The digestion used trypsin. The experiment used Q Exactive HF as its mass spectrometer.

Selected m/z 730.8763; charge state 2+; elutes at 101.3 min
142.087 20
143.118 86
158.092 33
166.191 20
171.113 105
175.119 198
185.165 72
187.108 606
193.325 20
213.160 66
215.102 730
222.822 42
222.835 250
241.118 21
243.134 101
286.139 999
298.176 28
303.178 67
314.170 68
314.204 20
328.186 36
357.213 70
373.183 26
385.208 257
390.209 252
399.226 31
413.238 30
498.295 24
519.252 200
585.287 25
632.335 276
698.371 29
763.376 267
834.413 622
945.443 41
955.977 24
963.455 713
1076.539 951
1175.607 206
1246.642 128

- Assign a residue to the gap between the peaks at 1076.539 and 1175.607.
  The gap comes to 99.068. The residue that fits is valine (V), residue mass 99.068.

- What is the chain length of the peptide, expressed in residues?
  Residues: 14.

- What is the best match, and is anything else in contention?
  DVAVLEAMLESGAR
Reliability: very strong, 99%

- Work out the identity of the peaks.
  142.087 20 unknown
143.118 86 int. VA-CO
158.092 33 y1-NH3
166.191 20 unknown
171.113 105 int. VA
175.119 198 y1
185.165 72 int. VL-CO
187.108 606 a2
193.325 20 unknown
213.160 66 int. VL
215.102 730 b2
222.822 42 unknown
222.835 250 unknown
241.118 21 unknown
243.134 101 int. LE
286.139 999 b3
298.176 28 unknown
303.178 67 y3
314.170 68 int. LEA
314.204 20 unknown
328.186 36 unknown
357.213 70 a4
373.183 26 y4-NH3
385.208 257 b4
390.209 252 y4
399.226 31 unknown
413.238 30 int. AVLE
498.295 24 b5
519.252 200 y5
585.287 25 unknown
632.335 276 y6
698.371 29 b7
763.376 267 y7
834.413 622 y8
945.443 41 y9-H2O
955.977 24 unknown
963.455 713 y9
1076.539 951 y10
1175.607 206 y11
1246.642 128 y12

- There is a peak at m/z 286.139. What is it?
  The ion observed at m/z 286.139 is b3. It represents the first 3 residues (DVA), charge 1+.

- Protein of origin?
  Uncharacterized protein YMR315W family (KK1_013866, A0A151SUL4), residues 314 to 327.

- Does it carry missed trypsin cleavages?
  The peptide contains none.